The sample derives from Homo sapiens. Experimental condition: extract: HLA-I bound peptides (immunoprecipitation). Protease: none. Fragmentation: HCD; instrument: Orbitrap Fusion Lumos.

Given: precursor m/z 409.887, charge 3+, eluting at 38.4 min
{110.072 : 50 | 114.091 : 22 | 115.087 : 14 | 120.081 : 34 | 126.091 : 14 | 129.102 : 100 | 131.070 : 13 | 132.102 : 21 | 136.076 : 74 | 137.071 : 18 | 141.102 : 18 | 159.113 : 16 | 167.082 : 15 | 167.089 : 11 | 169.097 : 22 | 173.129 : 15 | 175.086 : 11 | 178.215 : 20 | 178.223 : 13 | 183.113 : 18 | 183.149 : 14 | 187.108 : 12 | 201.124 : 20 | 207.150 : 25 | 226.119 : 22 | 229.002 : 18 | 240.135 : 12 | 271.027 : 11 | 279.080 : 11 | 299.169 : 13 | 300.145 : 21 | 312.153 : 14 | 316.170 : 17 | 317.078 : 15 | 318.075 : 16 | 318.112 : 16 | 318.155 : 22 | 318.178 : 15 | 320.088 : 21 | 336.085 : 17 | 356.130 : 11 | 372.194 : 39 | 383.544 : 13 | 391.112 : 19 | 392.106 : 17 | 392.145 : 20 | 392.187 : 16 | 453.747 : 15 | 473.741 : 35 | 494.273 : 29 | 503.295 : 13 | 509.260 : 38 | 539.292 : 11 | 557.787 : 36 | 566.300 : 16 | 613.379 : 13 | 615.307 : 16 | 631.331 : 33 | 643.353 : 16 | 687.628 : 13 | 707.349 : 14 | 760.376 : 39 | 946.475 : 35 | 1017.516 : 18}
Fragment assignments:
imm. H: 110.072
imm. Y: 136.076
a2: 183.149
y5 2+: 316.170
y10 3+: 372.194
y8 2+: 473.741
y4: 494.273
y9 2+: 509.260
y10 2+: 557.787
y5: 631.331
y6: 760.376
y8: 946.475
y9: 1017.516
Shortlist:
* IPASVEHGRVY (99%)
Modifications: none
Calculated monoisotopic mass: 1226.6408 Da
Intensity explained: 33%
Bonds covered: 6 of 10
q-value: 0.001
From protein: 3 beta-hydroxysteroid dehydrogenase type 7 (HSD3B7, Q9H2F3)
Organism: Homo sapiens
Precursor neutral mass: 1226.639 Da
Order not shown by the fragments: S4-V5, G8-Y11